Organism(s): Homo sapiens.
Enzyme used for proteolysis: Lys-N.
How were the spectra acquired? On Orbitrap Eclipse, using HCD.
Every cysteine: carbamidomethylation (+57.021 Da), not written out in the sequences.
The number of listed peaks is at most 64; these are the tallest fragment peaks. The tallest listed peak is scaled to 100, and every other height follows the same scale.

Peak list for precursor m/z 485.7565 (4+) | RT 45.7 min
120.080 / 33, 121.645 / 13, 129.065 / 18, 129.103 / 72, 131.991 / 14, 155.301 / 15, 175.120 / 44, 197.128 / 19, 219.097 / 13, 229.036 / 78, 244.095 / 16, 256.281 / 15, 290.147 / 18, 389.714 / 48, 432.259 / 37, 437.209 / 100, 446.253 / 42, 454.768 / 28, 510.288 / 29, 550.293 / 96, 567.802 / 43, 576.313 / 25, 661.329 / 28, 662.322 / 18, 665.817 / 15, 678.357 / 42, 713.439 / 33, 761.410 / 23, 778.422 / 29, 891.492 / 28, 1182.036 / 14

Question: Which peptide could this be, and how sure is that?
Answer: KAFRSSTIQDQQLFDR (99%)

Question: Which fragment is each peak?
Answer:
175.120: y1
290.147: y2
437.209: y3
550.293: y4
678.357: y5
778.422: b7
389.714: b7++
891.492: b8
446.253: b8++
510.288: b9++
567.802: b10++
661.329: y5-NH3
244.095: QD internal
120.080: imm. F